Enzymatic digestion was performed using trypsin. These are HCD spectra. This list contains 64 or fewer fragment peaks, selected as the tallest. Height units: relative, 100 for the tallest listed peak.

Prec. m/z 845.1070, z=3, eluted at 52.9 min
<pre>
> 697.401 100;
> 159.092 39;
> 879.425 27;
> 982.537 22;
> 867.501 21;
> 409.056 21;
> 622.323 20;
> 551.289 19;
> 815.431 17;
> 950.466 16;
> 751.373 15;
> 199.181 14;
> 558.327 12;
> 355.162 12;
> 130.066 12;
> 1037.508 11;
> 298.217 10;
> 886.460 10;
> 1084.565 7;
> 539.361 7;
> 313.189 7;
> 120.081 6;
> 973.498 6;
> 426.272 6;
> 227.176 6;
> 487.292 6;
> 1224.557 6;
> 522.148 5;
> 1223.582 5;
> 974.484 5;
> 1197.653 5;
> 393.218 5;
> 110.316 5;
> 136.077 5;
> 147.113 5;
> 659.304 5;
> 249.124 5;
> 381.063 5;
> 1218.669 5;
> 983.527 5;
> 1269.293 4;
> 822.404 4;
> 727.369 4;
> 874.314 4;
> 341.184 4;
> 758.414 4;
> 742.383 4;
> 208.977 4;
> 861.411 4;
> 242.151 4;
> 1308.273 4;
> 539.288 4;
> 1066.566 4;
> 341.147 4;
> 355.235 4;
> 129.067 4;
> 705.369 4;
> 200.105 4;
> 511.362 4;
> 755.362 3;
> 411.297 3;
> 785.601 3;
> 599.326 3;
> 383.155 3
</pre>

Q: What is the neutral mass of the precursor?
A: 2532.299 Da; that is (m/z − 1.00728) times 3.

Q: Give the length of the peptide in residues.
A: 25 residues.

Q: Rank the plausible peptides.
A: {"LLQALSESGANLLWSAGAEAGTM[Oxidation]VK": "99%"}

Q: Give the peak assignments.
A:
y(1) 147.11
W immonium 159.09
a(2) 199.18
int(AGA) 200.11
b(2) 227.18
int(LQA) 313.19
b(3) 355.24
y(3) 393.22
b(4) 426.27
y(5)-64 487.29
a(5) 511.36
b(5) 539.36
y(5) 551.29
y(6)-64 558.33
y(6) 622.32
y(7) 751.37
y(9)-64 815.43
y(8) 822.40
y(9)-18 861.41
y(9) 879.43
y(10) 950.47
y(11)-64 973.50
y(11) 1037.51
b(11)-18 1066.57
b(11) 1084.57
b(12) 1197.65
y(12) 1223.58